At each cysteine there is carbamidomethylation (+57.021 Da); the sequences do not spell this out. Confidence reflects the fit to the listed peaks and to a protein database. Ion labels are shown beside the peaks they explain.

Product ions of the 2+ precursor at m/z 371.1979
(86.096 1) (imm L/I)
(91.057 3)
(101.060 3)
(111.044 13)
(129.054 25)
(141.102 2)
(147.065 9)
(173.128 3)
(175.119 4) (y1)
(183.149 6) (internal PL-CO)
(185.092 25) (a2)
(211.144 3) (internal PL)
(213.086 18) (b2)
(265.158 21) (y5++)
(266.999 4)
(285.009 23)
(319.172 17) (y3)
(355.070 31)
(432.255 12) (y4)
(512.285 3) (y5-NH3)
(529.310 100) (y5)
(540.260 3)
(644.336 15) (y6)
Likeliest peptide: PDPLSGR
Confidence in the match: 99%
Competing matches: none
PTMs: none
Calculated monoisotopic mass: 740.3817 Da
Explained intensity: 65%
Bonds covered: 5 of 6
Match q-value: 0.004
Cleavage: one end was not made by the enzyme
Order taken from the database: S5-G6

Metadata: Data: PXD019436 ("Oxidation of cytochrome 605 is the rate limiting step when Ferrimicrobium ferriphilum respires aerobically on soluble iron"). Organism(s): Ferrimicrobium acidiphilum DSM 19497. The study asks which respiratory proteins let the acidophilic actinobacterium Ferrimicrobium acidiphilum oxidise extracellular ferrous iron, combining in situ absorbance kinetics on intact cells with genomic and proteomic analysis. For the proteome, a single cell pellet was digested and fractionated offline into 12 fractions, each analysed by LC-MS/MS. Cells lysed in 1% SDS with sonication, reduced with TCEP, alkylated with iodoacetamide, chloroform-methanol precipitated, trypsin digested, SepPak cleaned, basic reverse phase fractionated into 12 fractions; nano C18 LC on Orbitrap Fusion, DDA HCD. The sample: strain: DSM 19497; material: cells. The proteins had been digested by trypsin. Instrument used: Orbitrap Fusion. Fragmentation used: HCD.